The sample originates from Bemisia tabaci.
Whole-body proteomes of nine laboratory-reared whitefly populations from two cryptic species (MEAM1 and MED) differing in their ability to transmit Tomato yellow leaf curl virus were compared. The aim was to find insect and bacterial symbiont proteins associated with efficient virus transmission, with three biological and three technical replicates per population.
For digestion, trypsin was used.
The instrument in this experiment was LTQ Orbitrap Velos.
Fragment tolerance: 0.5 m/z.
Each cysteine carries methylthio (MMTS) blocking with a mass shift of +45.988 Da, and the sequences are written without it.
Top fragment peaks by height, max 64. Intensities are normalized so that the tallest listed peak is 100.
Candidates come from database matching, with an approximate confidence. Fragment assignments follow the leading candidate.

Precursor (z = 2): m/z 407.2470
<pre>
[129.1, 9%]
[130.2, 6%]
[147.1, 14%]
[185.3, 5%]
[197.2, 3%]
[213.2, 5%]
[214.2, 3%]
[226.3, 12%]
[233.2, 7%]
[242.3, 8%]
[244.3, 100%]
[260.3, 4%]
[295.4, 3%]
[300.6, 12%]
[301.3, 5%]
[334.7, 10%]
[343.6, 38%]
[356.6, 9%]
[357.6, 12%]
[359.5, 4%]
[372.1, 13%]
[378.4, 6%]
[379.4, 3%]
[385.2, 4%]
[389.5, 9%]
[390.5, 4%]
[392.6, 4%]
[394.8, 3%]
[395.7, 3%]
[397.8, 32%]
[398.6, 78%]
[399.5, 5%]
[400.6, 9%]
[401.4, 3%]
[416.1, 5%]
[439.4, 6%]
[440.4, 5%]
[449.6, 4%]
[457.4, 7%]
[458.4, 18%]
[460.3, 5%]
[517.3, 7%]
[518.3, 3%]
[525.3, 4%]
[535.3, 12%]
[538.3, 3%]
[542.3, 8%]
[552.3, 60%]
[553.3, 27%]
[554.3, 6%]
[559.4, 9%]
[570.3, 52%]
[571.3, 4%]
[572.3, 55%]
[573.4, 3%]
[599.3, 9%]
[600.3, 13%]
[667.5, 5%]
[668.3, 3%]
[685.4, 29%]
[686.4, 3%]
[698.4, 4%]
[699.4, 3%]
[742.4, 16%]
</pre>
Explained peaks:
147.1	y1
244.3	y2
458.4	y4
572.3	y5
685.4	y6
343.6	y6(2+)
742.4	y7
372.1	y7(2+)
242.3	b3
457.4	b5
570.3	b6
226.3	y2-18
439.4	b5-18
552.3	b6-18
129.1	b2 or y1-18
398.6	parent-18(2+)
571.3	b6 isotope
573.4	y5 isotope
686.4	y6 isotope
Peptide: AGLNTIPK (confidence 0.99)
Calculated monoisotopic mass: 812.4756 Da
Mass error: +4.7 ppm
Bond coverage: 7 of 7
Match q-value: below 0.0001
Source protein: Ornithine aminotransferase (BEMITA_LOCUS4368, A0A9P0A677)
Residues: 362-369
Observed mass: 812.479 Da
Stretches of unproven order: none